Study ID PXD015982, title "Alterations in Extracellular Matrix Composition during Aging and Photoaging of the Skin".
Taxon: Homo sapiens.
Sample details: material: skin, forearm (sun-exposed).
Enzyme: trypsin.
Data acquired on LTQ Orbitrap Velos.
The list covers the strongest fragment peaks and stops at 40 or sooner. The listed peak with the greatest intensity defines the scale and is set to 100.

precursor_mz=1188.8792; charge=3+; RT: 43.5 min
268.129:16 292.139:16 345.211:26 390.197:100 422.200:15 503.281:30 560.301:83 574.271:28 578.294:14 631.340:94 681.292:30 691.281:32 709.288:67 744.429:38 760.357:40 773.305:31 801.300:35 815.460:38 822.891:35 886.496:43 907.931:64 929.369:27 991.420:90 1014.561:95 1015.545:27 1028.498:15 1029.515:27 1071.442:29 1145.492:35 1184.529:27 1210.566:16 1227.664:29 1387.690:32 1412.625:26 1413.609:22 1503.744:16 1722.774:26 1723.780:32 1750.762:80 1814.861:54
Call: GSEGSPGHPGQPGPP(ox)GPP(ox)GAP(ox)GPC(cam)C(cam)GGVGAAAIAGIGGEK [less likely]
Matched peaks:
y4 390.197
y12 1014.561
y7 631.340
b11 991.420
y6 560.301
b20 1750.762
b8 709.288
y20(2+) 907.931
y20 1814.861
y10 886.496
y9 815.460
y8 744.429
b13 1145.492
y18(2+) 822.891
y16 1387.690
b8-18 691.281
a20+i 1723.780
a8 681.292
y5 503.281
y15 1227.664
b12-17 1071.442
int PGHPGQ 574.271
b16 1412.625
a20 1722.774
int GPP(ox) 268.129
y27(2+) 1210.566
int PGH 292.139
int PGPP(ox)G 422.200